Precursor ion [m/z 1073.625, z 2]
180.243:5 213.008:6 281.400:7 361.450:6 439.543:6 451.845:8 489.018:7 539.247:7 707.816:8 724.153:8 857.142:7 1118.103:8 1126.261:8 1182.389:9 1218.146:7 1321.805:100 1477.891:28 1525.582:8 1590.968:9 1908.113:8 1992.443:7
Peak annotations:
* 1321.805 = y13
* 1477.891 = y15
* 1590.968 = y16
* 539.247 = b6-NH3
Match: ALEGANLGVPMAILGGILAPLR, 60%
Neutral mass: 2145.235 Da

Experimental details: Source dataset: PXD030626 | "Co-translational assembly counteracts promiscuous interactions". The origin of the sample is Saccharomyces cerevisiae. Sample conditions: material: affinity pull-down eluate. Digest: trypsin. Instrument = Orbitrap Fusion Lumos. Fragments with a clear isotope pattern were recalculated as singly charged ions.